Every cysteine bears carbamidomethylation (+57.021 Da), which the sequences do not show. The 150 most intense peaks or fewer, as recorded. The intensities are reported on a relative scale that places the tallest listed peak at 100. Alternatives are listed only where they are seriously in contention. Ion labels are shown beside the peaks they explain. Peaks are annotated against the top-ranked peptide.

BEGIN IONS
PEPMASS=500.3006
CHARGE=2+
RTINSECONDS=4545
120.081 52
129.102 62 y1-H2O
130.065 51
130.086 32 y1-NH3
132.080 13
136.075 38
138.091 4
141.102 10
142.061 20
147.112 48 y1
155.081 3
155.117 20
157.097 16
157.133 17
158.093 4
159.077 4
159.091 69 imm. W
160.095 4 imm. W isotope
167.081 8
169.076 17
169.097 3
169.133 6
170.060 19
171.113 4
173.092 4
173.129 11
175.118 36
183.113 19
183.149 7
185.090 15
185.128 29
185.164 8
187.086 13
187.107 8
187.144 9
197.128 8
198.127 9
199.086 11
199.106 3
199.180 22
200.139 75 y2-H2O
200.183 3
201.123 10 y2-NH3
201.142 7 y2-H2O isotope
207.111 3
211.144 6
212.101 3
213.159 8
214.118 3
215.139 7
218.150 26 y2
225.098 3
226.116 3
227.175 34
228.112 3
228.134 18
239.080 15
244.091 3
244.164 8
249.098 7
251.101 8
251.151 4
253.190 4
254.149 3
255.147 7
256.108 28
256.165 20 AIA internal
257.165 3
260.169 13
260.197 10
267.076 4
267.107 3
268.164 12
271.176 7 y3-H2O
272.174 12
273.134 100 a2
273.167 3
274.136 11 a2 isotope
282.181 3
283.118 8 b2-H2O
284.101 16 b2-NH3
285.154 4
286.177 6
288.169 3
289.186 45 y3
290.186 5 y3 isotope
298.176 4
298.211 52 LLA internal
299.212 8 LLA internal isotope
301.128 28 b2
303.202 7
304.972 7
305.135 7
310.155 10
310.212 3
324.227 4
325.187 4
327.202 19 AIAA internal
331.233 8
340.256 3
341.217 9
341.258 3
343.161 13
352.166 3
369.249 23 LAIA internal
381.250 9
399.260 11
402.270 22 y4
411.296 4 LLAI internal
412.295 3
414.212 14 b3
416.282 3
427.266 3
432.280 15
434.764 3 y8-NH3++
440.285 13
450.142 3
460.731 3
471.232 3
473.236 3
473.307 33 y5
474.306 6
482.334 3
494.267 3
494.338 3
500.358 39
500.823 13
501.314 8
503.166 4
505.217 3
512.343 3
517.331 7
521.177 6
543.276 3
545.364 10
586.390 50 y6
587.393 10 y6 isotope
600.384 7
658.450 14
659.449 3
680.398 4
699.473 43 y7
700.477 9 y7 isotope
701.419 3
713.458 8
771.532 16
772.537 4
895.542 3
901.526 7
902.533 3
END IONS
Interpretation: NWLLAIAAK (secure, 99%)
Elemental formula: C48H78N12O11; Matched intensity: 44%; Backbone bonds with an ion: 7 of 8; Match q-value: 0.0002; Species: Mus musculus

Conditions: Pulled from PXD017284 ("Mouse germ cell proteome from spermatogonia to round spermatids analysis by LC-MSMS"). The biological source of the sample is Mus musculus. The sample: material: male germ cells; fraction: fraction 5. The peptides come from proteins digested with trypsin. MS instrument: Q Exactive HF | fragmentation: HCD.